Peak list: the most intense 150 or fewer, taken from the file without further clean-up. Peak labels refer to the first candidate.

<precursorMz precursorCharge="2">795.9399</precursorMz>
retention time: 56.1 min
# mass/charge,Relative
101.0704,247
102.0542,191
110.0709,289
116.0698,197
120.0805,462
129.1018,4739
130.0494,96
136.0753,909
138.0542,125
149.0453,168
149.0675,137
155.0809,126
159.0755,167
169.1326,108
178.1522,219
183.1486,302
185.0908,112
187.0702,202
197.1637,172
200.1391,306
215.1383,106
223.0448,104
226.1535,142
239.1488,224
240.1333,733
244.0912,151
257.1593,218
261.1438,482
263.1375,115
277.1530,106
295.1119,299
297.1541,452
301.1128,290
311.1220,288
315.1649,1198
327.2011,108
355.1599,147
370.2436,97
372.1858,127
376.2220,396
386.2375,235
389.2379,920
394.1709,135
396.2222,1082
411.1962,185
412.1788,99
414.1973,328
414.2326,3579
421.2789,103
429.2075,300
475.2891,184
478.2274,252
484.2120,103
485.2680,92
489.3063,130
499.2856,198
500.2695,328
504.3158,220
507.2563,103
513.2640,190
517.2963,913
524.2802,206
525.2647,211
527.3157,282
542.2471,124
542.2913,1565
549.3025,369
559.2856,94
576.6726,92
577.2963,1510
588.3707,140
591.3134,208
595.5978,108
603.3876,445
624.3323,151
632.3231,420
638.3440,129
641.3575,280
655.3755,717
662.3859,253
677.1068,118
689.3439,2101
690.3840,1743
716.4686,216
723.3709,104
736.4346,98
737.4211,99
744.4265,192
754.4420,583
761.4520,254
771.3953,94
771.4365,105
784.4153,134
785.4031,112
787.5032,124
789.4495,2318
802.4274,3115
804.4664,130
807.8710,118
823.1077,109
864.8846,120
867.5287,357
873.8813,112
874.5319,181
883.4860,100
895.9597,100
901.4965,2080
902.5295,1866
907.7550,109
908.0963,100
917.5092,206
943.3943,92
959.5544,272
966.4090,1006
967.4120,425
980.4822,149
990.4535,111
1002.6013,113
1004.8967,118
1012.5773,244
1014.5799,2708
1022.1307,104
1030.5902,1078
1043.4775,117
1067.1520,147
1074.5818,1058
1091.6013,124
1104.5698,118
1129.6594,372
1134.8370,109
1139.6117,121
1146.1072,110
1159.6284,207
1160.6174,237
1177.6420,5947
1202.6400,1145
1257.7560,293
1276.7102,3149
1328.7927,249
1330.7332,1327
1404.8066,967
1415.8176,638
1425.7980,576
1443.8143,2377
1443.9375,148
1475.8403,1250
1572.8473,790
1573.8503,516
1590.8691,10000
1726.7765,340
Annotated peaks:
y2 +LE 261.1438
y3 +K 389.2379
y4 +Q 517.2963
y5 +D 632.3231
y6 +G 689.3439
y7 +L 802.4274
y8 +V 901.4965
y9 +L 1014.5799
y10 +Y 1177.6420
y11 +V 1276.7102
y12 +K 1404.8066
y13 +A 1475.8403
b2 +DA 187.0702
b3 +K 315.1649
b4 +V 414.2326
b5 +Y 577.2963
b6 +L 690.3840
b7 +V 789.4495
b8 +L 902.5295
b9 +G 959.5544
b10 +D 1074.5818
b11 +Q 1202.6400
b12 +K 1330.7332
b13 +L 1443.8143
y1-H2O 130.0494
y4-H2O 499.2856
y4-NH3 500.2695
y7-H2O 784.4153
y7-NH3 785.4031
y8-H2O 883.4860
y10-H2O 1159.6284
y10-NH3 1160.6174
b3-H2O 297.1541
b4-H2O 396.2222
b5-H2O 559.2856
b7-H2O 771.4365
b13-H2O 1425.7980
a2 159.0755
a4 386.2375
a5 549.3025
a6 662.3859
a7 761.4520
a8 874.5319
a13 1415.8176
prec 1590.8691
internal AK 200.1391
internal DQ 244.0912
internal QK 257.1593
internal VY 263.1375
internal YL 277.1530
internal GDQ 301.1128
internal QKL 370.2436
internal DQK 372.1858
internal VYL 376.2220
internal LGDQ 414.1973
internal GDQK 429.2075
internal VYLV 475.2891
internal DQKL 485.2680
internal YLVL 489.3063
internal KVYL 504.3158
imm. Q 101.0704
imm. E 102.0542
imm. Y 136.0753
Putative IDs: {"DAKVYLVLGDQKLE": 0.99}
Elemental formula: C72H119N17O23
Calculated monoisotopic mass: 1589.8665 Da
Share of listed intensity explained: 71%
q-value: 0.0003

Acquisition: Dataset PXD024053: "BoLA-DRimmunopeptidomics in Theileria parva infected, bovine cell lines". The sample derives from Bos taurus. A protease was not used on the sample before the peptides were measured.